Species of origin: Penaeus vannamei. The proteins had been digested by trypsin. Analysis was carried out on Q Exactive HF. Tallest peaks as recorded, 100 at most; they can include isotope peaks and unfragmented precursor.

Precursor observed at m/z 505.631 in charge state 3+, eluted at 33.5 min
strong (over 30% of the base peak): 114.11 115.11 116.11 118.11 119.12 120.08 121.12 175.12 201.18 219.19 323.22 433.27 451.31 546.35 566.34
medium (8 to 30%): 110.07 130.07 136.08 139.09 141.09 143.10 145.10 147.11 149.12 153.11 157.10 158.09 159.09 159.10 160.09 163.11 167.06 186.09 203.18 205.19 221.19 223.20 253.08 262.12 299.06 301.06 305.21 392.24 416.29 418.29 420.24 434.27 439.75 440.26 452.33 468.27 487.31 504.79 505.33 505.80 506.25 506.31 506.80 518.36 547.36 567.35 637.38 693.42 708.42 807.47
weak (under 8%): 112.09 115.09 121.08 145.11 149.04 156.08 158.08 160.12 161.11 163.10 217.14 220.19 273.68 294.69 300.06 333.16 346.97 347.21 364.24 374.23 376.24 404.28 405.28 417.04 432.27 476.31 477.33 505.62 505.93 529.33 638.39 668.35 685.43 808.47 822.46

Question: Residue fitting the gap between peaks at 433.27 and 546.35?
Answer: The gap comes to 113.08. The residue that fits is leucine or isoleucine (L/I), residue mass 113.08.

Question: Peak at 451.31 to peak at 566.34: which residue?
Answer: The peaks are 115.03 apart, matching aspartate (D) with residue mass 115.03.

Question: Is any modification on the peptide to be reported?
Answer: Modified: yes (an iTRAQ 8-plex tag on the N-terminus and an iTRAQ 8-plex tag on K8).

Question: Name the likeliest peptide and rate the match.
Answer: [+304.2054]-QLFNAADK[+304.2054]
How sure: very strong

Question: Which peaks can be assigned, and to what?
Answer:
451.31 y1
566.34 y2
637.38 y3
708.42 y4
822.46 y5
433.27 b1
546.35 b2
693.42 b3
807.47 b4
529.33 b2-NH3
405.28 a1
518.36 a2
333.16 int. FNA
114.11 tag reporter
115.11 tag reporter
116.11 tag reporter
118.11 tag reporter
119.12 tag reporter
121.12 tag reporter
434.27 b1 isotope
547.36 b2 isotope
567.35 y2 isotope
638.39 y3 isotope
808.47 b4 isotope